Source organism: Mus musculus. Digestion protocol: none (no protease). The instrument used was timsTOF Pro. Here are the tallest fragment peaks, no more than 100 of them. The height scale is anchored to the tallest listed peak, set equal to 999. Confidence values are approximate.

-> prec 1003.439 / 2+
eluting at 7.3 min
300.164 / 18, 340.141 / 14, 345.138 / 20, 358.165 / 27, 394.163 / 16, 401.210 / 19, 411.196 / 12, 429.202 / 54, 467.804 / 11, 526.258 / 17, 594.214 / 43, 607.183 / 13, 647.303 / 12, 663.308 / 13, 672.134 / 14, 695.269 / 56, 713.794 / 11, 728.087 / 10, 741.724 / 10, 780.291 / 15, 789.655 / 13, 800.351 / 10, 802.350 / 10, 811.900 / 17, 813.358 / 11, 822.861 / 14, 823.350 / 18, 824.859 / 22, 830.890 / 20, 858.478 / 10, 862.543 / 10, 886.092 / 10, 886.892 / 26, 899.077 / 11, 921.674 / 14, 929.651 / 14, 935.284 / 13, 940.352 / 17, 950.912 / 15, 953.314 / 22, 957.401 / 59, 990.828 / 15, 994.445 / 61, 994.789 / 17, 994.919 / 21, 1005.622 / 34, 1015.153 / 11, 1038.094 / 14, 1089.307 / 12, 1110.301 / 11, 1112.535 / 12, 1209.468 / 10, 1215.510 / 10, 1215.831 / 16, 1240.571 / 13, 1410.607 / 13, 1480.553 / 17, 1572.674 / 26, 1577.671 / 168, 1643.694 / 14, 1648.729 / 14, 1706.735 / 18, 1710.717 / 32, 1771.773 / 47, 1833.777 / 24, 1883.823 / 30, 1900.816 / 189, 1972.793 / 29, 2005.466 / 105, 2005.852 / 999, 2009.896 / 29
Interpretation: ATGQAPPSSKGEEATGCAQES - 0.99
Modifications: none | Organism: Mus musculus | Measured neutral mass: 2004.863 Da | Residues whose order the peaks leave open: A1-T2, G3-Q4, P7-E13, G16-C17
Fragment annotation: 594.21 = y6, 695.27 = y7, 1577.67 = y16, 1648.73 = y17, 824.86 = y17²⁺, 1833.78 = y19, 358.17 = b4, 429.20 = b5, 526.26 = b6, 1240.57 = b13, 1572.67 = b17, 1643.69 = b18, 1771.77 = b19, 1900.82 = b20, 950.91 = b20²⁺, 345.14 = y3-H2O, 411.20 = b5-H2O, 647.30 = b14-H2O²⁺, 813.36 = b18-H2O²⁺, 1883.82 = b20-NH3, 401.21 = a5, 994.45 = prec-H2O²⁺, 994.92 = prec-NH3²⁺, 2005.85 = prec